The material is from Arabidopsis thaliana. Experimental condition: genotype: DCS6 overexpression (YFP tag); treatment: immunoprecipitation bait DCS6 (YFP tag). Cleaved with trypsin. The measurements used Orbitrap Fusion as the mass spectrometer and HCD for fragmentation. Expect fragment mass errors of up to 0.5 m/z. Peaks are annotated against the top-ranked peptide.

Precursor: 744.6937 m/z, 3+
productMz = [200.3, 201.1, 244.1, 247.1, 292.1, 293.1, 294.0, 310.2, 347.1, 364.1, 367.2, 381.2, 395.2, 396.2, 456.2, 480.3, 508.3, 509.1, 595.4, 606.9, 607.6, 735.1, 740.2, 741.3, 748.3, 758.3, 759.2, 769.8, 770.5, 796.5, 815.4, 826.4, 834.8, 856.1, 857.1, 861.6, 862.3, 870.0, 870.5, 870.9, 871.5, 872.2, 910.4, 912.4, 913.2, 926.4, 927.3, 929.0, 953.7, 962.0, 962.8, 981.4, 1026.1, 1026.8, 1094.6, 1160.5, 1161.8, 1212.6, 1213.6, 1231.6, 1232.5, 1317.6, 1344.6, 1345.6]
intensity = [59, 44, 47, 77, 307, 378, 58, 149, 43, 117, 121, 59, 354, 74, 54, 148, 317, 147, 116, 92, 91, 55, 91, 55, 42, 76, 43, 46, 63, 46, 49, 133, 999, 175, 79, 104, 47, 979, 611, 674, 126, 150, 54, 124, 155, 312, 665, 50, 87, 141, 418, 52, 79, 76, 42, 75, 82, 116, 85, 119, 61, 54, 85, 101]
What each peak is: 310.2 y2 +QY, 381.2 y3 +A, 201.1 b2 +AE, 395.2 b4 +GH, 508.3 b5 +I, 595.4 b6 +S, 758.3 b7 +Y, 815.4 b8 +G, 1212.6 b12, 606.9 b12²⁺, 748.3 b15²⁺ +PGE, 834.8 b17²⁺ +GD, 870.0 b18²⁺ +A, 926.4 b19²⁺ +I, 962.0 b20²⁺ +A, 1026.1 b21²⁺ +Q, 292.1 y2-H2O, 293.1 y2-NH3, 364.1 y3-NH3, 367.2 a4, 480.3 a5, 396.2 b4 M+1, 759.2 b7 M+1, 1213.6 b12 M+1
Peptide candidates:
#1 AEGHISYGGALRPGEGDAIAQY (99%)
Modifications: none
Monoisotopic mass: 2231.0607 Da
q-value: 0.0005
Termini: one end was not made by the enzyme
Residues the ladder does not order: A1-E2, G3-H4, G9-R12, P13-E15, G16-D17